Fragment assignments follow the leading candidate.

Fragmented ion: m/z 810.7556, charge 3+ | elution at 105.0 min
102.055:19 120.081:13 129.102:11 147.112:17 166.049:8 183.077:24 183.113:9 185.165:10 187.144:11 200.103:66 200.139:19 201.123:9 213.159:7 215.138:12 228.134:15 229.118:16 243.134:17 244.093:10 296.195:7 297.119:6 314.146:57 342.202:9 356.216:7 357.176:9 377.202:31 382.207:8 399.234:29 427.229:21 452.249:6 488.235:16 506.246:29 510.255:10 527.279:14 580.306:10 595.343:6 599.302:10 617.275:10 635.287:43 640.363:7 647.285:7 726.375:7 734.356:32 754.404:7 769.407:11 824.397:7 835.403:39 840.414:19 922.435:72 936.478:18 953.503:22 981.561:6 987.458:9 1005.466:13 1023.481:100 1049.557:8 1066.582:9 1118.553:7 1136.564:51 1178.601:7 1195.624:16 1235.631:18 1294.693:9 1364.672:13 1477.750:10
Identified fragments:
- y1, 147.11
- y3, 377.20
- y4, 506.25
- y5, 635.29
- y6, 734.36
- y7, 835.40
- y8, 922.44
- y9, 1023.48
- y10, 1136.56
- y11, 1235.63
- y12, 1364.67
- y13, 1477.75
- b2, 200.10
- b3, 314.15
- b4, 427.23
- b7, 726.38
- b8, 840.41
- b9, 953.50
- b10, 1066.58
- b11, 1195.62
- b12, 1294.69
- y1-18, 129.10
- y4-18, 488.24
- y5-18, 617.28
- y9-18, 1005.47
- y10-18, 1118.55
- b2-17, 183.08
- b3-17, 297.12
- b6-17, 580.31
- b9-17, 936.48
- b10-17, 1049.56
- b11-17, 1178.60
- a4, 399.23
- TV-18 internal, 183.11
- VI-28 internal, 185.17
- IT-28 internal, 187.14
- NI-28 internal, 200.14
- TV internal, 201.12
- VI internal, 213.16
- IT internal, 215.14
- NI internal, 228.13
- EV internal, 229.12
- LE internal, 243.13
- EN internal, 244.09
- LEV internal, 342.20
- LLE internal, 356.22
- LEN internal, 357.18
- imm. E, 102.06
Proposed peptides:
1. AQNIGLENLLEVITSTVEETEK: 99%
Modifications: none
Theoretical neutral mass: 2429.2537 Da
Mass error: -3.6 ppm
Intensity explained: 88%
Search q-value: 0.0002
Precursor neutral mass: 2429.245 Da

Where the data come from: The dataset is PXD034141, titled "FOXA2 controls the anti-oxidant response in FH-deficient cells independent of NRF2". Biological source: Mus musculus. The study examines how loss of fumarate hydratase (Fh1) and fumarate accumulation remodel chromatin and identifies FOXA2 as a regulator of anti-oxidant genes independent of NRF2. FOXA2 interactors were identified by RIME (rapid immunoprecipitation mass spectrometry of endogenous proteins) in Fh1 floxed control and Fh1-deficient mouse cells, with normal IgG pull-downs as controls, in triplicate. Conditions of this sample: strain: Fh1-/- clone 1 cell line; material: cells; genotype: Fh1 knockout; time: 48 hours culture; extract: RIME immunoprecipitation, on-bead tryptic digest. The digest was prepared with trypsin. Fragmentation by HCD; spectra measured on Q Exactive HF.